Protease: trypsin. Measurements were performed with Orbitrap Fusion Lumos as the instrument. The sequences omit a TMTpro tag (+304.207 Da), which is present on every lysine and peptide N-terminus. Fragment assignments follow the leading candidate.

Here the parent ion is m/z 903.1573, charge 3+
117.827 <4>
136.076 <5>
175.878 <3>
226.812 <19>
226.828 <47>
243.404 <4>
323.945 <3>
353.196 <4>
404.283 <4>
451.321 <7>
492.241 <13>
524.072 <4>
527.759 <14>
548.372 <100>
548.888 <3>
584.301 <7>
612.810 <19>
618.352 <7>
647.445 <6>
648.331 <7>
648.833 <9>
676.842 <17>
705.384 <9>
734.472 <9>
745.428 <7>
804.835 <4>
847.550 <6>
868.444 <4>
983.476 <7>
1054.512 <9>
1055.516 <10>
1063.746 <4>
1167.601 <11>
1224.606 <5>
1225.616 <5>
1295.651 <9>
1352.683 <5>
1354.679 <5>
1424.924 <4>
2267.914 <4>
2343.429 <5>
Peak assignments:
imm(Y): 136.076
y1: 451.321
y2: 548.372
b4: 618.352
y3: 647.445
b5: 705.384
y4: 734.472
y5: 847.550
b6: 868.444
b7: 983.476
b8: 1054.512
b8 isotope: 1055.516
b9: 1167.601
b10: 1224.606
b10 isotope: 1225.616
b11: 1295.651
b12: 1352.683
Sequence: AGQGSYDALGAGMYTLLSVPK, 99%
Mods: only the fixed ones | Formula: C109[13C]14H197N25[15N]4O36S | Mass error: -1.7 ppm | Backbone bonds with an ion: 14 of 20 | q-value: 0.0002 | Neutral mass: 2706.450 Da | Stretches of unproven order: A1-G4, M13-L16